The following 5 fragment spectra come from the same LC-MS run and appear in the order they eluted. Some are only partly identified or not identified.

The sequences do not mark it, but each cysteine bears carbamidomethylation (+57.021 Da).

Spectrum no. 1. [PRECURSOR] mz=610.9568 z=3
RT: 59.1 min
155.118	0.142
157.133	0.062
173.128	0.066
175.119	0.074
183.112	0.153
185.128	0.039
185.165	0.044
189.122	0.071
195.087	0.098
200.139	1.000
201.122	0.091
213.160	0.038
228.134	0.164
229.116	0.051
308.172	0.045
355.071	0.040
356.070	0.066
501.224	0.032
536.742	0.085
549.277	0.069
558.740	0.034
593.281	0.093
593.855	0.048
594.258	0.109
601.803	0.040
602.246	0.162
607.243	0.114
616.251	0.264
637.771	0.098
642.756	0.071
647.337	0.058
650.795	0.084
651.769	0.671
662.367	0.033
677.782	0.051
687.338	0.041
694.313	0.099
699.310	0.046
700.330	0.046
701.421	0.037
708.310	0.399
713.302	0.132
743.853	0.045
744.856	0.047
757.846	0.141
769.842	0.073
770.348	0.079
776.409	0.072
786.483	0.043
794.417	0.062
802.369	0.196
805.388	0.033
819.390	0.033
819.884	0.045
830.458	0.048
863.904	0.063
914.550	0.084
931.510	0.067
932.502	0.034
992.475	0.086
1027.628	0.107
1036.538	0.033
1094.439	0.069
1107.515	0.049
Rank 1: NIDDGTSDRPYSHALVA [leaning]
What each peak is:
mz,ion
200.139,a2
616.251,b6
802.369,y15^2
228.134,b2
189.122,y2
744.856,y14^2
687.338,y13^2

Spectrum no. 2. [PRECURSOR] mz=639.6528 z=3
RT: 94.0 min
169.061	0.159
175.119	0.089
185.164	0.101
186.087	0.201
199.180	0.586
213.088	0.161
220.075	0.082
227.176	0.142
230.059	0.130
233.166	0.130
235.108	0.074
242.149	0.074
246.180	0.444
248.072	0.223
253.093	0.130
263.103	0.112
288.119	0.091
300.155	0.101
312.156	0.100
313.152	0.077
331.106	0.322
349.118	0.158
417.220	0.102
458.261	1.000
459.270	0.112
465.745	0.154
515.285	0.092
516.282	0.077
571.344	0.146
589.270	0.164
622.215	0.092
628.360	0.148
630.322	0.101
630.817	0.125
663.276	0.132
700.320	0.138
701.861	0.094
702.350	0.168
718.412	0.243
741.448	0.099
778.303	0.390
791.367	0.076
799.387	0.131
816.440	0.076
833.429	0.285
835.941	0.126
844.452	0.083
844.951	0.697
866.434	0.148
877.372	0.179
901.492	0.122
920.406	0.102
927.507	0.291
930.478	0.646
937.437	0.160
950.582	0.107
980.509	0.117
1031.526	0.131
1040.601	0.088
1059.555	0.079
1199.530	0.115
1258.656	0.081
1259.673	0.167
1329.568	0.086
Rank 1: ANETVHGVEFDFIPDVK [confident]
Precursor mass error: +2.6 ppm
What each peak is:
mz,ion
458.261,y4
246.180,y2
718.412,y6
186.087,b2
937.437,b9
169.061,b2-NH3
866.434,y15^2
571.344,y5
980.509,y8
1199.530,b11
920.406,b9-NH3
417.220,y7^2
312.156,int PDV
701.861,y12^2
1329.568,b12-NH3
791.367,b8-NH3

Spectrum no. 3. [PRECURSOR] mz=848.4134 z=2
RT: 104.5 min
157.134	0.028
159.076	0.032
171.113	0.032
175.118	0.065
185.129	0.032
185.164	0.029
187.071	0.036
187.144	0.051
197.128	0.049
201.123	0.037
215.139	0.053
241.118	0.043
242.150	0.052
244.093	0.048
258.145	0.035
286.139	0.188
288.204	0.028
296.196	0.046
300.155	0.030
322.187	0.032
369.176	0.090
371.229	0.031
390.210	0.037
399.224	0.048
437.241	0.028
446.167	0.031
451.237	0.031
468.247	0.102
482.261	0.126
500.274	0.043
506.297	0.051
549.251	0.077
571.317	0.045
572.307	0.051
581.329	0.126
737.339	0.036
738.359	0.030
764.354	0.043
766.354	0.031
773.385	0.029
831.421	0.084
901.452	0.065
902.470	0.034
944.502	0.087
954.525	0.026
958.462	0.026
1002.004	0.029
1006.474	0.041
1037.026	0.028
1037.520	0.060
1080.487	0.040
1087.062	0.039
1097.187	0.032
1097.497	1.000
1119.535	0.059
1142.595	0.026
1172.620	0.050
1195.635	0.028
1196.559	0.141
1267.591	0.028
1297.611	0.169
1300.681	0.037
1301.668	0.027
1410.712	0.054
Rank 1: N[Deamidated]AVITVPAYFNDSQR [confident]
Precursor mass error: -8.3 ppm
What each peak is:
mz,ion
1097.497,y9
286.139,b3
1297.611,y11
1196.559,y10
482.261,b5-H2O
581.329,b6-H2O
549.251,y9^2
175.118,y1
1410.712,y12
215.139,int IT
187.144,int IT-CO
197.128,int VP
399.224,b4
500.274,b5
1080.487,y9-NH3
390.210,y3
201.123,int TV
187.071,b2
258.145,a3
171.113,int AV
159.076,a2
371.229,a4
766.354,y6

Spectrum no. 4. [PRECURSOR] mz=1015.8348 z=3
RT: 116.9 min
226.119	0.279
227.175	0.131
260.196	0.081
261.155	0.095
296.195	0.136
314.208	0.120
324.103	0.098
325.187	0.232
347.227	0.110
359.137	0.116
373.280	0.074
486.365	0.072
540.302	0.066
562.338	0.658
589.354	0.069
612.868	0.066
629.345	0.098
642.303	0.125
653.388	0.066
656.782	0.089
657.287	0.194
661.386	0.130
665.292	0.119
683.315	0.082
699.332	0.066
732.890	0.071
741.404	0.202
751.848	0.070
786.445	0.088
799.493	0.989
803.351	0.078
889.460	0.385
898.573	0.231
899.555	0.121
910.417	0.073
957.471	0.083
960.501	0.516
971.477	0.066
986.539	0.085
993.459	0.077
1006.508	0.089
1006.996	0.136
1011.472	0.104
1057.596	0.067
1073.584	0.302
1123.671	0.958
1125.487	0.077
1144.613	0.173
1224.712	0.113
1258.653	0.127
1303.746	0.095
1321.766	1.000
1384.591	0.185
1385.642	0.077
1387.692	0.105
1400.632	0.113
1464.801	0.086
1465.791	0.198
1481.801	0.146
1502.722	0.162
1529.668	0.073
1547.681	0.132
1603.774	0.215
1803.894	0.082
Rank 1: LLDGDQGPNTGGM[Oxidation]GAYCPTPQVPTDLLLK with an M+1 precursor [fairly confident]
What each peak is:
mz,ion
1321.766,y12
799.493,y7
1123.671,y10
562.338,y10^2
226.119,int PQ
325.187,int PQV
898.573,y8
741.404,y13^2
1481.801,y13
227.175,b2
661.386,y12^2
642.303,b6
314.208,a3
359.137,int CPT
1400.632,b15
1224.712,y11
1011.472,b10
324.103,int YC
1303.746,y12-H2O
260.196,y2
993.459,b10-H2O
373.280,y3
910.417,b9
486.365,y4
732.890,y13-NH3^2
653.388,int PTDLLL
540.302,int PTDLL
699.332,b7
612.868,y11^2

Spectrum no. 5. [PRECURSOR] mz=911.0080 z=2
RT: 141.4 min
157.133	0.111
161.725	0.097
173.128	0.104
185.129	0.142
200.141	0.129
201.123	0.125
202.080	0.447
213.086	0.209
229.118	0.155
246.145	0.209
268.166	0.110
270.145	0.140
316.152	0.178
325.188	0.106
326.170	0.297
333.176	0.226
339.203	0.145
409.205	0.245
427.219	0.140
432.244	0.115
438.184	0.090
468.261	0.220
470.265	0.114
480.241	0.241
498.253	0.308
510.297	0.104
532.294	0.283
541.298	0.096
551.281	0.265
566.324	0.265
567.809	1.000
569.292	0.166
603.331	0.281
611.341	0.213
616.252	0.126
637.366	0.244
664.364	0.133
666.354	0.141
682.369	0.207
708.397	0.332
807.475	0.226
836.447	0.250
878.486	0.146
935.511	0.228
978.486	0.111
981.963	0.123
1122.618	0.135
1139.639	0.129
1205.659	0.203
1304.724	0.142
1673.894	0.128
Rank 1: AIPDLTAPVAAVQAAVSNL [fairly confident]
Precursor mass error: -1.6 ppm
What each peak is:
mz,ion
498.253,int PDLTA
326.170,int IPD
333.176,y3
611.341,b6
246.145,y2
682.369,b7
316.152,y3-NH3
229.118,y2-NH3
878.486,b9
339.203,int APVA
185.129,b2
270.145,int TAP
427.219,int PDLT
1122.618,y12-NH3
664.364,b7-H2O
1139.639,y12
432.244,y4
157.133,a2
268.166,int APV
510.297,b5

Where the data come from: Sampled organism(s): Cricetulus griseus. Recorded for this sample: strain: CHO-K1 (monoclonal antibody producing); material: cells; medium: SFM-II; treatment: temperature shift to 31 °C. Proteolysis was carried out with trypsin. Precursors were fragmented using HCD; instrument: Orbitrap Eclipse.